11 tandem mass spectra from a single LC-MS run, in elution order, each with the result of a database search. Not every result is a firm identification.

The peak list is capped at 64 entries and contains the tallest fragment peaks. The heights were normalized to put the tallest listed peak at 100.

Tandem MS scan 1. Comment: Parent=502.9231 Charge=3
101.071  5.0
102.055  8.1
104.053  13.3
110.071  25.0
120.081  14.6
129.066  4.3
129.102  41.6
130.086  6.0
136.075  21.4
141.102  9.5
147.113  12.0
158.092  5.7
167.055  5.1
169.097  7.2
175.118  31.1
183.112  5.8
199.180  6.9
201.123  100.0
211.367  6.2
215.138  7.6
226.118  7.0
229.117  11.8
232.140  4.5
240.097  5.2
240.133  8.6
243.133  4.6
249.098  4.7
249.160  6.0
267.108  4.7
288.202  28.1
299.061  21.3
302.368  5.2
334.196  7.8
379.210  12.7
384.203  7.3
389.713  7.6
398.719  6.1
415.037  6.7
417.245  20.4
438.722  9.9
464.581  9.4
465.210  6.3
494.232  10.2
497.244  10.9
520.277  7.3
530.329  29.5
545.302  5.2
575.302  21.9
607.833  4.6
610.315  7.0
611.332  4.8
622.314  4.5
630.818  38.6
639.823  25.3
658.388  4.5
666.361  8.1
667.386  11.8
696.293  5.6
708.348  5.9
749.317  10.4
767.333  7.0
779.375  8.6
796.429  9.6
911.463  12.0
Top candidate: DLE(-18.01)QKDEHLELR [tentative]; or DLEQKD(-18.01)EHLELR [speculative]
These differ only in where the modification sits.
Explained peaks, taking the likeliest candidate:
y1 +R 175.118
y2 +L 288.202
y3 +E 417.245
y4 +L 530.329
y5 +H 667.386
y5++ 334.196
y6 +E 796.429
y6++ 398.719
y7 +D 911.463
y8++ +K 520.277
y10++ +E(-18.01)Q 639.823
y11+++ +L 464.581
b2 +DL 229.117
y1-NH3 158.092
y6-H2O++ 389.713
y9-H2O++ 575.302
y10-H2O++ 630.818
a2 201.123
precursor-NH3+++ 497.244
internal LE-CO 215.138
internal E(-18.01)Q 240.097
internal LE 243.133
internal EH-H2O 249.098
internal EH 267.108
imm. Q 101.071
imm. E 102.055
imm. H 110.071

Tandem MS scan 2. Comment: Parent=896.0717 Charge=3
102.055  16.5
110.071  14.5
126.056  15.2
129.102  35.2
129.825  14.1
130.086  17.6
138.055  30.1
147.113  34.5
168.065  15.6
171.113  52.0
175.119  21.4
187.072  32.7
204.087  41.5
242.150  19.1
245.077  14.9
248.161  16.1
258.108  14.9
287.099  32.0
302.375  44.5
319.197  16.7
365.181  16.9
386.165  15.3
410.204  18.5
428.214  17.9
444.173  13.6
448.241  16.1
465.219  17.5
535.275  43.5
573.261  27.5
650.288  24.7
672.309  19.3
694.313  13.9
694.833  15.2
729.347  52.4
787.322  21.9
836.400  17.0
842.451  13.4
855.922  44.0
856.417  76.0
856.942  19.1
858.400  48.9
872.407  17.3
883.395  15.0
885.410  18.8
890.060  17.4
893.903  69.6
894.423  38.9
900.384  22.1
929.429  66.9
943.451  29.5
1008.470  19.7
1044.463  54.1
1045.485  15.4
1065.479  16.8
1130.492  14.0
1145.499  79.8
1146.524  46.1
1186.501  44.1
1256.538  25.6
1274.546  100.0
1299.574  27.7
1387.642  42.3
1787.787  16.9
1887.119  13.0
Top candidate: LGAGEEDEVN(+0.98)GNLLETDAEGHSEATK [good]
Mods: deamidation on N10
Molecular formula: C109H172N30O49
Precursor mass error: +1.6 ppm
Source protein: Dystonin (Dst, Q91ZU6)
Protein's organism: Mus musculus
Explained peaks:
y1 +K 147.113
y2 +T 248.161
y3 +A 319.197
y4 +E 448.241
y5 +S 535.275
y7 +GH 729.347
y7++ 365.181
y8 +E 858.400
y9 +A 929.429
y9++ 465.219
y10 +D 1044.463
y11 +T 1145.499
y11++ 573.261
y12 +E 1274.546
y13 +L 1387.642
y13++ 694.313
y16++ +GNL 836.400
y17++ +N(+0.98) 893.903
y18++ +V 943.451
y20++ +DE 1065.479
b2 +LG 171.113
b3 +A 242.150
b5 +GE 428.214
b9 900.384
b12 +N(+0.98)GN 1186.501
b13 +L 1299.574
y1-H2O 129.102
y1-NH3 130.086
y12-H2O 1256.538
y17-NH3++ 885.410
b5-H2O 410.204
a9 872.407
precursor-H2O+++ 890.060
internal GE 187.072
internal ED 245.077
internal AGE 258.108
internal N(+0.98)GN 287.099
internal VN(+0.98)GN 386.165
imm. E 102.055
imm. H 110.071

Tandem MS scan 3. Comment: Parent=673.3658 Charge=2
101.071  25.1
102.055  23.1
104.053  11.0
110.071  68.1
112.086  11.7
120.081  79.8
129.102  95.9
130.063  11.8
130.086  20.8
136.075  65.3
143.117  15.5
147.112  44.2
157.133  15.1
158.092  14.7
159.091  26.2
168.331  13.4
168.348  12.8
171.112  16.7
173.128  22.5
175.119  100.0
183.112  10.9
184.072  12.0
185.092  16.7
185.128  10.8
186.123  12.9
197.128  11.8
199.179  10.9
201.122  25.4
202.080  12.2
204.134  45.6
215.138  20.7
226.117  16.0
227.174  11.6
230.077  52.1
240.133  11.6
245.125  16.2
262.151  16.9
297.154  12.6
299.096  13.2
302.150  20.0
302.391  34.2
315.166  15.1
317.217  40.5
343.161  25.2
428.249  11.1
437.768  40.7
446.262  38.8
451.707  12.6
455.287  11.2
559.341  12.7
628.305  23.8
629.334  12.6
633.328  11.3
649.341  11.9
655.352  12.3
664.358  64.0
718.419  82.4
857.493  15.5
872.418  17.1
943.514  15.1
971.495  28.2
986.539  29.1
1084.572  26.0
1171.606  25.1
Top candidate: (+27.99)-SGGIERPFVLSR [tentative]; or S(+27.99)GGIERPFVLSR [speculative]
These differ only in where the modification sits.
Explained peaks, taking the likeliest candidate:
y1 +R 175.119
y2 +S 262.151
y6 718.419
y7++ +R 437.768
b3 +(+27.99)-SGG 230.077
b4 +I 343.161
b6 +ER 628.305
b8 +PF 872.418
b9 +V 971.495
b10 +L 1084.572
b11 +S 1171.606
y1-NH3 158.092
y2-NH3 245.125
y7-NH3 857.493
y8-NH3 986.539
a3 202.080
a4 315.166
precursor-H2O++ 664.358
internal GI-CO 143.117
internal GI 171.112
internal LS-CO 173.128
internal LS-H2O 183.112
internal LS 201.122
imm. E 102.055
imm. R-NH3 112.086
imm. F 120.081

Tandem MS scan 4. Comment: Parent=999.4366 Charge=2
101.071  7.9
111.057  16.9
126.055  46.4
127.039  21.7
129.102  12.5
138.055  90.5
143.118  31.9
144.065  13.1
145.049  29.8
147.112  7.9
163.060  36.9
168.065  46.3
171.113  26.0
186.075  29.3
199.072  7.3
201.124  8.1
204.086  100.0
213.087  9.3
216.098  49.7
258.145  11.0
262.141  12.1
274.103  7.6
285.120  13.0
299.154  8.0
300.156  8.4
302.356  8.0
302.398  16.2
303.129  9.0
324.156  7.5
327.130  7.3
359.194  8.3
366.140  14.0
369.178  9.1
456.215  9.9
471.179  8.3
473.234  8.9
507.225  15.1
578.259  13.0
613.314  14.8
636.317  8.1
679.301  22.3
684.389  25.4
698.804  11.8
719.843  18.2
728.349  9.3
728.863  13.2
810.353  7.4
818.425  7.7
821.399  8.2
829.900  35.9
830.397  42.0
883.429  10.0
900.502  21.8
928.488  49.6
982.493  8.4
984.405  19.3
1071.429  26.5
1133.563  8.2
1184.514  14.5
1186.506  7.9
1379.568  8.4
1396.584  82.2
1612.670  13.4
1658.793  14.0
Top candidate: GISQSEPDLSC(+71.04)MTANMDK [good]
Mods: propionamide on C11
Molecular formula: C79H132N22O32S3
Precursor mass error: +2.3 ppm
Source protein: Voltage-dependent R-type calcium channel subunit alpha-1E (Cacna1e, Q61290)
Protein's organism: Mus musculus
Explained peaks:
y1 +K 147.112
y2 +D 262.141
y4 +NM 507.225
y5 +A 578.259
y6 +T 679.301
y7 +M 810.353
y8 +C(+71.04) 984.405
y9 +S 1071.429
y10 +L 1184.514
y12 +PD 1396.584
y12++ 698.804
y14 +SE 1612.670
b2 +GI 171.113
b3 +S 258.145
b5 +QS 473.234
y1-H2O 129.102
y12-NH3 1379.568
b4-NH3 369.178
b5-NH3 456.215
a2 143.118
internal SQS-H2O 285.120
internal SQS 303.129
imm. Q 101.071

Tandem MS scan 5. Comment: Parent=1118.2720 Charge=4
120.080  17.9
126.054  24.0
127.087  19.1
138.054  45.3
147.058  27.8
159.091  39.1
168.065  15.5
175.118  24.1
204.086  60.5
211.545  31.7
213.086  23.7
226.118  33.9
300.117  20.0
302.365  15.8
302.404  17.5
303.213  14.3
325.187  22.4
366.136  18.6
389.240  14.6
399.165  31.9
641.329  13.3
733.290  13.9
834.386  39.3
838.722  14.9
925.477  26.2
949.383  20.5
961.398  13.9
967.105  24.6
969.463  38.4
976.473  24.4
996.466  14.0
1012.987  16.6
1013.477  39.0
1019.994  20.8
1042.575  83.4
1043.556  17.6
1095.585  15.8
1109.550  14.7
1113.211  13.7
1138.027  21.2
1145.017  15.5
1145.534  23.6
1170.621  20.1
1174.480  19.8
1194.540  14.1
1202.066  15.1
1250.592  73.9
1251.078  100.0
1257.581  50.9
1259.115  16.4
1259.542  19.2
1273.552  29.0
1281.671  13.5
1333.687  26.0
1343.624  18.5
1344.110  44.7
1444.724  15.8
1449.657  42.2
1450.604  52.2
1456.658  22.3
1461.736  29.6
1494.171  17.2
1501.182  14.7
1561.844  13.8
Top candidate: AMC(+57.02)GGE(+14.02)LSEPAGVVLSPDWPQSYSPGQDC(+57.02)VWGLHVQEEKR [speculative]; or AMC(+57.02)GGELSE(+14.02)PAGVVLSPDWPQSYSPGQDC(+57.02)VWGLHVQEEKR [speculative]
These differ only in where the modification sits.
Explained peaks, taking the likeliest candidate:
y1 +R 175.118
y2 +K 303.213
y7 925.477
y9 +GL 1095.585
y10 +W 1281.671
y10++ 641.329
y16++ 969.463
y17++ +S 1012.987
y19++ +SY 1138.027
y20++ +Q 1202.066
y21++ +P 1250.592
y22++ +W 1343.624
y24++ +PD 1449.657
b7 733.290
b9 +SE 949.383
b12 +PAG 1174.480
b13 +V 1273.552
internal PAG 226.118
internal SPD 300.117
internal PAGV 325.187
internal PDW 399.165
imm. W 159.091
y17++ M+1 1013.477
y21++ M+1 1251.078
y22++ M+1 1344.110

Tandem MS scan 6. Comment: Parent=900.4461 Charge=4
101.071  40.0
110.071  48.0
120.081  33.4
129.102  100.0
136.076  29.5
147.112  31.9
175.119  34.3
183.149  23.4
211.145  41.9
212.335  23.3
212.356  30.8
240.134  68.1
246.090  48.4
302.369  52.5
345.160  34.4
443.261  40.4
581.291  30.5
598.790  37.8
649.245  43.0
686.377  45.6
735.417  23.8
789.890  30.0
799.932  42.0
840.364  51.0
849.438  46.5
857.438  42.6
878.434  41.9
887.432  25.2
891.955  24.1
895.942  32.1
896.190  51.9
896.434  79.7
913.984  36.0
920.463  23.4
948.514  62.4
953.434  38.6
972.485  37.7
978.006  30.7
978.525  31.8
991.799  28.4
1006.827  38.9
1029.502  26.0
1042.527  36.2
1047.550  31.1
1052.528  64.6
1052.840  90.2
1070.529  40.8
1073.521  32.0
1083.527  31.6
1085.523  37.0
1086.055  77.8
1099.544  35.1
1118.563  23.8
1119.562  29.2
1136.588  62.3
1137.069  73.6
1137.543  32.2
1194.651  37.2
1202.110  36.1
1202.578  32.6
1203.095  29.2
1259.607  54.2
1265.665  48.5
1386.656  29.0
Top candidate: AC(+71.04)VVHGSDLKDMTSEQLDEILRDHTEIVFAR [fair]
Explained peaks:
y1 +R 175.119
y12++ 735.417
y13++ +E 799.932
y14++ +D 857.438
y15++ +L 913.984
y16++ +Q 978.006
y17++ +E 1042.527
y18++ +S 1086.055
y19++ +T 1136.588
y20++ +M 1202.110
y21++ +D 1259.607
y23+++ +LK 920.463
y26+++ +GSD 1006.827
y27+++ +H 1052.528
y28+++ +V 1085.523
b2 +AC(+71.04) 246.090
b3 +V 345.160
b5 +VH 581.291
b8 +GSD 840.364
b9 +L 953.434
b11++ +KD 598.790
b29+++ 1118.563
y9-NH3 1070.529
precursor-H2O++++ 895.942
precursor-NH3++++ 896.190
imm. Q 101.071
imm. H 110.071
imm. F 120.081
precursor-NH3++++ M+1 896.434

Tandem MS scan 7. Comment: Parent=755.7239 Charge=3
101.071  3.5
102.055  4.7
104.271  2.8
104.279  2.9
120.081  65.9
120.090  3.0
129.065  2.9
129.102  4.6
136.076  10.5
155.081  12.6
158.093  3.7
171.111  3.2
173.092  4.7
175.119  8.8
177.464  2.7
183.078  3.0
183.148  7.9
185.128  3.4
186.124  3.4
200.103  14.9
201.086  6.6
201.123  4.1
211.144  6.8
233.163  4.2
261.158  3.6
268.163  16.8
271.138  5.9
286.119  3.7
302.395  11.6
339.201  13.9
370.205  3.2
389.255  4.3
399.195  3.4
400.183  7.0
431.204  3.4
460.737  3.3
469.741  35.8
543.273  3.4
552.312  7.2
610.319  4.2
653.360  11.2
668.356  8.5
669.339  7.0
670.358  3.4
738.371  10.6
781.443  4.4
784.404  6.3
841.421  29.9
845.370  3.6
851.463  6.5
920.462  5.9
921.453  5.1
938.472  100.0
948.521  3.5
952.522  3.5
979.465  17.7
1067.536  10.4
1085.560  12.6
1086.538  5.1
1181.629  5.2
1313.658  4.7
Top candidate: AQAQ(+0.98)PIQLTDLFPGMTYTLR [good]; or AQAQPIQ(+0.98)LTDLFPGMTYTLR [speculative]
These differ only in where the modification sits.
Mods: deamidation on Q4
Molecular formula: C102H161N25O31S
Precursor mass error: -0.5 ppm
Explained peaks, taking the likeliest candidate:
y1 +R 175.119
y3 +TL 389.255
y4 +Y 552.312
y5 +T 653.360
y6 +M 784.404
y7 +G 841.421
y8 +P 938.472
y8++ 469.741
y9 +F 1085.560
y9++ 543.273
y11 +DL 1313.658
b2 +AQ 200.103
b3 +A 271.138
b4 +Q(+0.98) 400.183
b6 +PI 610.319
b7 +Q 738.371
b8 +L 851.463
b9 +T 952.522
b10 +D 1067.536
y1-NH3 158.093
y3-H2O++ 186.124
y8-H2O 920.462
y8-NH3 921.453
y8-H2O++ 460.737
b2-NH3 183.078
internal PG 155.081
internal AQ(+0.98)-CO 173.092
internal PI-CO 183.148
internal AQ(+0.98) 201.086
internal PI 211.144
internal LF-CO 233.163
internal LF 261.158
internal PGM 286.119
internal PIQ 339.201
internal PIQLTD 668.356
imm. Q 101.071
imm. F 120.081
imm. Y 136.076

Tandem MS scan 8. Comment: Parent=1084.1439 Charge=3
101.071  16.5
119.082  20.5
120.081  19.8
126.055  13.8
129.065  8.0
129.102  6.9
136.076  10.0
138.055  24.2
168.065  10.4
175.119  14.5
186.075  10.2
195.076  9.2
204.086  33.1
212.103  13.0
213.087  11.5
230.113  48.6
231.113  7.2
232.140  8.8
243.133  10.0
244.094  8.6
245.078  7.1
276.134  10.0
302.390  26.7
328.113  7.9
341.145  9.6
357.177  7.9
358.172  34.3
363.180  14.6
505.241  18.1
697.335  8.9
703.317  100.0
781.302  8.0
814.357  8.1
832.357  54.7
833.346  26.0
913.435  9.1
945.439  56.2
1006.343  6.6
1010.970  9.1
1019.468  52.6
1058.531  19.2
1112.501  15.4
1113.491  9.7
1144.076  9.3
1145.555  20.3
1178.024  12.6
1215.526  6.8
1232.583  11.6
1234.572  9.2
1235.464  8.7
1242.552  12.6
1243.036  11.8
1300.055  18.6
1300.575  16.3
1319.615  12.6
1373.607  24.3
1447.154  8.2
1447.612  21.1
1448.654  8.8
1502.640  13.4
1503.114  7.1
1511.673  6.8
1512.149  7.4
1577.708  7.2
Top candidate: TQQFFDEMADPDLLEESSSLLEPNEMGR + a sodium ion in place of a proton (+21.982 Da) (site open) [good]
Explained peaks:
y1 +R 175.119
y2 +G 232.140
y3 +M 363.180
y6 +PNE 703.317
y7 +E 832.357
y8 +L 945.439
y9 +L 1058.531
y10 +S 1145.555
y11 +S 1232.583
y12 +S 1319.615
y13 +E 1448.654
y14 +E 1577.708
y18++ 1019.468
y20++ +AD 1112.501
y21++ +M 1178.024
y22++ +E 1242.552
y23++ +D 1300.055
y24++ +F 1373.607
y25++ +F 1447.154
b2 +TQ 230.113
b3 +Q 358.172
b4 +F 505.241
y7-H2O 814.357
y18-NH3++ 1010.970
y26-NH3++ 1502.640
b2-H2O 212.103
b2-NH3 213.087
b3-NH3 341.145
internal LE 243.133
internal NE 244.094
internal DE 245.078
internal QF 276.134
imm. Q 101.071
imm. F 120.081
b2 M+1 231.113
y7 M+1 833.346
y22++ M+1 1243.036
y23++ M+1 1300.575

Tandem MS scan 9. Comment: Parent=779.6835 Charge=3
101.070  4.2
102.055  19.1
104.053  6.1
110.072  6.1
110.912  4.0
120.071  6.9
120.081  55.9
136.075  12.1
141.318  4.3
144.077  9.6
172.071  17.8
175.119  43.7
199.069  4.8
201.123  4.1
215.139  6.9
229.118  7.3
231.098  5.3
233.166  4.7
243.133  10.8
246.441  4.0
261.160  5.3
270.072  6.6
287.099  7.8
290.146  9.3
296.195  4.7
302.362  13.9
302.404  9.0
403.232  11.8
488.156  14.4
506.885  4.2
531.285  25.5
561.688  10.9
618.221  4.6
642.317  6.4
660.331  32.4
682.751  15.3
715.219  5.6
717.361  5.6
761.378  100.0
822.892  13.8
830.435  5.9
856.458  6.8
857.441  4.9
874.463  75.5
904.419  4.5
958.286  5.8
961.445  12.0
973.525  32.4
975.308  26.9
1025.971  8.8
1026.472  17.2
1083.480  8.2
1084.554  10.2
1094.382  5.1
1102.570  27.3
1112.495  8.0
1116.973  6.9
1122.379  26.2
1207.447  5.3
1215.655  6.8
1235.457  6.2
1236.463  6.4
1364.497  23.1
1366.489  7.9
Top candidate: NGDENYMEFLEVLTEQLDR with a sodium ion in place of a proton (+21.982 Da); the site is not settled [good]
Explained peaks:
y1 +R 175.119
y2 +D 290.146
y3 +L 403.232
y4 +Q 531.285
y5 +E 660.331
y6 +T 761.378
y7 +L 874.463
y8 +V 973.525
y9 +E 1102.570
y10 +L 1215.655
y13++ +ME(+21.98)F 822.892
y14++ +Y 904.419
y15++ +N 961.445
y16++ +E 1025.971
y17++ +D 1083.480
b2 +NG 172.071
b3 +D 287.099
b8 975.308
b9 +F 1122.379
b10 +L 1235.457
b11 +E 1364.497
y5-H2O 642.317
y7-H2O 856.458
y7-NH3 857.441
y9-H2O 1084.554
b3-NH3 270.072
b8-NH3 958.286
a2 144.077
a9 1094.382
internal EV-CO 201.123
internal LT 215.139
internal EV 229.118
internal TE 231.098
internal FL-CO 233.166
internal LE 243.133
internal FL 261.160
imm. Q 101.070
imm. E 102.055
imm. M 104.053
imm. F 120.081
imm. Y 136.075
y16++ M+1 1026.472
b10 M+1 1236.463

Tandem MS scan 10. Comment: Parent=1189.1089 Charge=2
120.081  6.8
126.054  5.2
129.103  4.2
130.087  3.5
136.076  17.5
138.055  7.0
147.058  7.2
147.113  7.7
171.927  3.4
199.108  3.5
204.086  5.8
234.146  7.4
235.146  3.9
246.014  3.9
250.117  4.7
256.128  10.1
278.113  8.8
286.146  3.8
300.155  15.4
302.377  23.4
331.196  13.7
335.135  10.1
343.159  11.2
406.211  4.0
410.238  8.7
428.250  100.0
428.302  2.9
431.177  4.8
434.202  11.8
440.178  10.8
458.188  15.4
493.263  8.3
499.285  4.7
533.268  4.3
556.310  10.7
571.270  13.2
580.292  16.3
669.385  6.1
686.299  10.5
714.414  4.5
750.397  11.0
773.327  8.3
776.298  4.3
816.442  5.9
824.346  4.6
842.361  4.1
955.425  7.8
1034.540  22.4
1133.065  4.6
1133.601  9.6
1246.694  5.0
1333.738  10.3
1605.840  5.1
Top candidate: (+27.99)-GLGSDLDSSLASLVGNLGISGTTSK [good]
Mods: formylation on the N-terminus
Molecular formula: C99H169N27O40
Precursor mass error: +0.5 ppm
Explained peaks:
y1 +K 147.113
y2 +S 234.146
y5 +GTT 493.263
y6 +S 580.292
y8 +GI 750.397
y11 +GNL 1034.540
y12 +V 1133.601
y13 +L 1246.694
y14 +S 1333.738
b2 +(+27.99)-GL 199.108
b3 +G 256.128
b4 +S 343.159
b5 +D 458.188
b6 +L 571.270
b7 +D 686.299
b8 +S 773.327
y1-H2O 129.103
y1-NH3 130.087
b5-H2O 440.178
b9-H2O 842.361
b10-H2O 955.425
internal SDLD 431.177

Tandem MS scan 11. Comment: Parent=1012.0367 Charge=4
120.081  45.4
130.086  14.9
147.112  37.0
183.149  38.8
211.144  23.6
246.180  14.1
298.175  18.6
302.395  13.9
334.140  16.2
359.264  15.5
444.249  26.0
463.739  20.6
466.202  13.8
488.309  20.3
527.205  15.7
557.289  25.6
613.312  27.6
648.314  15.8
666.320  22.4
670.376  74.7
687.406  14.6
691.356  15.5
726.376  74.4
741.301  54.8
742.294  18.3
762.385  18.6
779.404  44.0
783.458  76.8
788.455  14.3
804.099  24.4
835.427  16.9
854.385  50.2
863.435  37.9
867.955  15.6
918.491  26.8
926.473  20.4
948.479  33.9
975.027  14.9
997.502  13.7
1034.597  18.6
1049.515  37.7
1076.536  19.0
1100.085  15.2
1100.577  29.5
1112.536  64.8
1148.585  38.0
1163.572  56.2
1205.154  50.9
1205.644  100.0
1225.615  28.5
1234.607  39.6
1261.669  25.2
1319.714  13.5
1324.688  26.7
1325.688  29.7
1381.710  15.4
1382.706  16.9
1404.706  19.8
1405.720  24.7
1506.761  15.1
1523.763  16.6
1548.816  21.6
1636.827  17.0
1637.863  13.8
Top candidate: DKAELILPN(+0.98)GQEVDIPISYLTSVSSLIVWHPANPAEK [fair]; or DKAELILPNGQ(+0.98)EVDIPISYLTSVSSLIVWHPANPAEK [speculative]
These differ only in where the modification sits.
Explained peaks, taking the likeliest candidate:
y1 +K 147.112
y4 +PAE 444.249
y7 +PAN 726.376
y8 +H 863.435
y9 +W 1049.515
y10 +V 1148.585
y11 +I 1261.669
y14 +SSL 1548.816
y16++ +SV 867.955
y17++ +T 918.491
y18++ +L 975.027
y20++ +SY 1100.085
y22++ +PI 1205.154
b5 557.289
b6 +I 670.376
b7 +L 783.458
b14 1523.763
b14++ 762.385
b15 +I 1636.827
y1-NH3 130.086
internal LP-CO 183.149
internal LP 211.144
internal PIS 298.175
internal PN(+0.98)GQE 527.205
y20++ M+1 1100.577
y22++ M+1 1205.644

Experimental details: Species listed for the study: Mus musculus and Rattus norvegicus. Multi-epitope affinity purifications with many antibodies against synaptic proteins, using solubilized mouse brain membranes, were analysed by label-free MS to map trans-synaptic protein networks; IgG and target-knockout APs serve as negative controls. Knockdown of the tetraspanin T178B in cultured neurons tested its role in the Neurexin-T178-PTPR core module. Protease for the digest: trypsin. Fragmentation was done with HCD.